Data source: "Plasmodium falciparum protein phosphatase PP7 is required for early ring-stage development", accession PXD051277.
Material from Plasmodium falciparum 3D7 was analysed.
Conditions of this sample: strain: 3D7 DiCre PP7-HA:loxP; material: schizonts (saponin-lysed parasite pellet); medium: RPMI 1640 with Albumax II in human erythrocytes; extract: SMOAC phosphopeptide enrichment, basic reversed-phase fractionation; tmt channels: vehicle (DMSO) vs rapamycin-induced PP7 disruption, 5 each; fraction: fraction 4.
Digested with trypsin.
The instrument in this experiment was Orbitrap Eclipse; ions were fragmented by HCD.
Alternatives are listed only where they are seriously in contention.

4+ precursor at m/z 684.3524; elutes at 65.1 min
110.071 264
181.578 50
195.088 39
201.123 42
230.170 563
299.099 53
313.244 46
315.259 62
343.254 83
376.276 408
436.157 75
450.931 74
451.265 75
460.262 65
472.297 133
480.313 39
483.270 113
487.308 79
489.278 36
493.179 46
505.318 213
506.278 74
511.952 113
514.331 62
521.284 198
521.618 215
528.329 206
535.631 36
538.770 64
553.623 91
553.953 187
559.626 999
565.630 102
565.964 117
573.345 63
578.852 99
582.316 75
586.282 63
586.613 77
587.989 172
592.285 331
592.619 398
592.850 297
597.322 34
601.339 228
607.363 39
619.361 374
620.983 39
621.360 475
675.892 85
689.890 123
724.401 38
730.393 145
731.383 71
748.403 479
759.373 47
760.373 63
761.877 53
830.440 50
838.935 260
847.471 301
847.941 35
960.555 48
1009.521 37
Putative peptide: (tmt)-IEEPK(tmt)EGHS(ph)NDIVENEK(tmt) - high
Modified residues: a TMT 6/10/11-plex tag on the N-terminus, a TMT 6/10/11-plex tag on K5, phosphorylation on S9 and a TMT 6/10/11-plex tag on K17
Molecular formula: C106[13C]12H192N26[15N]3O42P
Mass error: -0.9 ppm
Share of listed intensity explained: 60%
Protein: Uncharacterized protein (PF3D7_1435600, Q8ILA8)
Protein positions: 14-30
Observed mass: 2733.380 Da
Peak assignments: y1 = 376.276; y2 = 505.318; y3 = 619.361; y4 = 748.403; y5 = 847.471; y6 = 960.555; b1 = 343.254; b2 = 472.297; b3 = 601.339; b5^2 = 528.329; b6^2 = 592.850; b7^2 = 621.360; b8^2 = 689.890; b8^3 = 460.262; b11^3 = 592.285; y2-H2O = 487.308; y4-H2O = 730.393; y4-NH3 = 731.383; y5-NH3 = 830.440; b9-H3PO4^2 = 724.401; b11-H3PO4^2 = 838.935; a1 = 315.259; a3 = 573.345; int(GH) = 195.088; immonium H = 110.071; cleaved tag = 230.170; b11^3+i = 592.619